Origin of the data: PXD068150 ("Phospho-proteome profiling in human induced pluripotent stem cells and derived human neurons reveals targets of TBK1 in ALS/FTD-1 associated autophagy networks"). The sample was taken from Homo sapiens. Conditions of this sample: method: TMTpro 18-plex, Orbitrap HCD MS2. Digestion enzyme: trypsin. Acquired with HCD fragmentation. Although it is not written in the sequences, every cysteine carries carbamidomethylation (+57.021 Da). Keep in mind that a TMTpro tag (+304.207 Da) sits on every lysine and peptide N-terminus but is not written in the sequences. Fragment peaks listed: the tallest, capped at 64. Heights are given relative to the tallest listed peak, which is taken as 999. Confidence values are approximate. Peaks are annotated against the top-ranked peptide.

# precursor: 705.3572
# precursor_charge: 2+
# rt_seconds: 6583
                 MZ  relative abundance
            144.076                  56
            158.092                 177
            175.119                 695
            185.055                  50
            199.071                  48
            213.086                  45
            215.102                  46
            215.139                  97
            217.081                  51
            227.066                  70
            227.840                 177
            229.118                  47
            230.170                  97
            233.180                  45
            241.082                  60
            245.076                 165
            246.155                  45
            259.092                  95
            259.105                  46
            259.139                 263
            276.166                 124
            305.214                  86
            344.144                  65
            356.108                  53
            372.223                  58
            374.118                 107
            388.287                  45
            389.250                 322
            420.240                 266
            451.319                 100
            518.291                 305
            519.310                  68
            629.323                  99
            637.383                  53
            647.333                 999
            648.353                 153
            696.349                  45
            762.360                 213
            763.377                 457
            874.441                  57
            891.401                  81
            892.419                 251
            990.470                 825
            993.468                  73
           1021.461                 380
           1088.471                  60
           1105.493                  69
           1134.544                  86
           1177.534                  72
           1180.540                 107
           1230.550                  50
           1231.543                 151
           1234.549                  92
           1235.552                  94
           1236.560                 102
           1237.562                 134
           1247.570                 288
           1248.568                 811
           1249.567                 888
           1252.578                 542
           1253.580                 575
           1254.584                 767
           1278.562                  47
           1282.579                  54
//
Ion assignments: 175.119 y1 +R, 276.166 y2 +T, 389.250 y3 +L, 518.291 y4 +E, 647.333 y5 +E, 762.360 y6 +D, 891.401 y7 +E, 990.470 y8 +V, 420.240 b1 +D, 519.310 b2 +V, 648.353 b3 +E, 763.377 b4 +D, 892.419 b5 +E, 1021.461 b6 +E, 1134.544 b7 +L, 158.092 y1-NH3, 259.139 y2-NH3, 372.223 y3-NH3, 629.323 y5-H2O, 993.468 a6, 696.349 precursor-H2O++, 215.139 internal LT, 217.081 internal ED-CO, 227.066 internal ED-H2O, 229.118 internal VE, 241.082 internal EE-H2O, 245.076 internal ED, 259.092 internal EE, 344.144 internal VED, 356.108 internal EDE-H2O, 374.118 internal EDE, 305.214 tag ion
Proposed peptide: DVEDEELTR
Estimated probability: 0.99
Runners-up: none
Formula: C52[13C]7H97N13[15N]2O24 | Error: -0.6 ppm | Matched intensity: 54% | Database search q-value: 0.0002 | Protein match: RNA-binding protein 45 (RBM45, Q8IUH3) | Taxon: Homo sapiens | Measured neutral mass: 1408.700 Da | Order not shown by the fragments: none